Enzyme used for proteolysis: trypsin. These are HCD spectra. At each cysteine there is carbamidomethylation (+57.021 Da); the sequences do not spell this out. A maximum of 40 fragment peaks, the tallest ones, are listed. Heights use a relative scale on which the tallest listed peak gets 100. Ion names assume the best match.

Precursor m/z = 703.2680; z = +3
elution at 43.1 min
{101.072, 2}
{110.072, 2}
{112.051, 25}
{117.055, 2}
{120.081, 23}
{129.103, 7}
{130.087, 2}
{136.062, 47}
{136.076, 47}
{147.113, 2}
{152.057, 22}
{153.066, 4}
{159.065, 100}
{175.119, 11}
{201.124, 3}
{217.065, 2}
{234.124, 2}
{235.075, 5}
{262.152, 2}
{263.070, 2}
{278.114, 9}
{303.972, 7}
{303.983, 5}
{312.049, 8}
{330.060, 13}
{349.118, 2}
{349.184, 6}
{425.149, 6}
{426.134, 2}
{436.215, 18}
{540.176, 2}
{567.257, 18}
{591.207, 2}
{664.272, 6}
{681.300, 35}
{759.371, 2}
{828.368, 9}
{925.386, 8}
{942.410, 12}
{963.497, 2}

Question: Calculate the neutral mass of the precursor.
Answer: 2106.782 Da, where the mass equals 3 times (m/z − 1.00728).

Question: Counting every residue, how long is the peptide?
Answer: 19 residues in total.

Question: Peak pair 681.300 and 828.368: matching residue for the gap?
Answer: gap=147.068; residue=phenylalanine (F); residue mass=147.068

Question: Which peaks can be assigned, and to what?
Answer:
y1 175.12
y2 262.15
y3 349.18
y4 436.22
y5 567.26
y6 681.30
y7 828.37
y8 942.41
b3 278.11
b4 425.15
b5 540.18
y6-NH3 664.27
y8-NH3 925.39
b6-CH4SO 591.21
int. SM[+15.9949]-H2O 217.07
int. SM[+15.9949] 235.08
int. M[+15.9949]D 263.07
int. SM[+15.9949]N 349.12
int. YM[+15.9949]D 426.13
immonium F 120.08
immonium Y 136.08

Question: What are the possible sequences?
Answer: GGYM[+15.9949]DDGGYSM[+15.9949]NFNMSSSR
ID confidence: 99%
Alternatives: n/a

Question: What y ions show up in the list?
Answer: y1, y2, y3, y4, y5, y6, y7 and y8.

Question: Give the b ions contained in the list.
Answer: b3, b4 and b5.